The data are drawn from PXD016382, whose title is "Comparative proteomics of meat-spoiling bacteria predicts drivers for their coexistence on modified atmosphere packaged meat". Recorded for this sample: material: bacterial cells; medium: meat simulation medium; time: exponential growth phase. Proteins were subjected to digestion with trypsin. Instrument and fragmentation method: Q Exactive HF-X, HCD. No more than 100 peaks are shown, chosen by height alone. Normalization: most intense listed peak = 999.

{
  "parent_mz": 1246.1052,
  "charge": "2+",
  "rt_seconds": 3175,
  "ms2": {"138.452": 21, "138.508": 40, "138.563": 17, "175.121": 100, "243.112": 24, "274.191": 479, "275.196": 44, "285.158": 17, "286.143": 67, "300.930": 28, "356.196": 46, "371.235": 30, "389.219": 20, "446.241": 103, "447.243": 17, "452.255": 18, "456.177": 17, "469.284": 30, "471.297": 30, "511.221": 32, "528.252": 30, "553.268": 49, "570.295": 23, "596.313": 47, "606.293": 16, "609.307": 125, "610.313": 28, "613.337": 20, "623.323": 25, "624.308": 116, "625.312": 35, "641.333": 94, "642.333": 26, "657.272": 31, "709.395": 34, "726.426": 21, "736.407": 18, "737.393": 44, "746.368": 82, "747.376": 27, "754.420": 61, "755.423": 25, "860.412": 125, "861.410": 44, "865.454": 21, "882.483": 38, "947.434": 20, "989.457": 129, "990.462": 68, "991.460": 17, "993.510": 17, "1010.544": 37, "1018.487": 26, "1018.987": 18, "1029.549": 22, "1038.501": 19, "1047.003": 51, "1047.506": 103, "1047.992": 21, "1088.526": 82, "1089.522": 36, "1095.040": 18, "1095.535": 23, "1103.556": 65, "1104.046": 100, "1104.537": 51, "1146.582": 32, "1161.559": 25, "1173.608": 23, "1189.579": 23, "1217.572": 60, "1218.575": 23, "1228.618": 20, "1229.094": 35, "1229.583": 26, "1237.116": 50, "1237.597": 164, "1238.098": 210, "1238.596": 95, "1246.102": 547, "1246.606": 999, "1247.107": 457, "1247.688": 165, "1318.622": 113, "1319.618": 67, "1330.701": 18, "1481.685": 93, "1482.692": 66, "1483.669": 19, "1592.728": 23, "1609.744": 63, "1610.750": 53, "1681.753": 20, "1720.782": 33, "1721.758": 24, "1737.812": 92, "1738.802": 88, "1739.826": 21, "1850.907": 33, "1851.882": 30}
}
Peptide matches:
1) IGDIGNAIQQYTEVENHYGDVR, probability 0.90
Elemental formula: C107H163N31O38 | Calculated monoisotopic mass: 2490.1775 Da | Precursor mass error: +7.3 ppm | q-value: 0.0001 | Measured neutral mass: 2490.196 Da | Order not fixed by the main ion series: G2-D3
Peak annotations: 175.121: y1, 243.112: internal GNA, 274.191: y2, 275.196: y2 13C, 285.158: internal IGN, 286.143: b3, 356.196: internal IGNA, 389.219: y3, 446.241: y4, 447.243: y4 13C, 553.268: b6-NH3, 570.295: b6, 609.307: y5, 610.313: y5 13C, 613.337: a7, 623.323: b7-H2O, 624.308: b7-NH3, 625.312: b7-NH3 13C, 641.333: b7, 642.333: b7 13C, 726.426: a8, 736.407: b8-H2O, 737.393: b8-NH3, 746.368: y6, 747.376: y6 13C, 754.420: b8, 755.423: b8 13C, 860.412: y7, 861.410: y7 13C, 865.454: b9-NH3, 882.483: b9, 989.457: y8, 990.462: y8 13C, 991.460: y8 13C2, 993.510: b10-NH3, 1010.544: b10, 1018.487: y17++, 1018.987: y17++ 13C, 1047.003: y18++, 1047.506: y18++ 13C, 1088.526: y9, 1089.522: y9 13C, 1095.040: y19-NH3++, 1095.535: y19-NH3++ 13C, 1173.608: b11, 1189.579: y21++, 1217.572: y10, 1218.575: y10 13C, 1237.116: p-H2O++, 1237.597: p-NH3++, 1238.098: p-NH3++ 13C, 1238.596: p-NH3++ 13C2, 1318.622: y11, 1319.618: y11 13C, 1481.685: y12, 1482.692: y12 13C, 1592.728: y13-NH3, 1609.744: y13, 1610.750: y13 13C, 1720.782: y14-NH3, 1737.812: y14, 1738.802: y14 13C, 1850.907: y15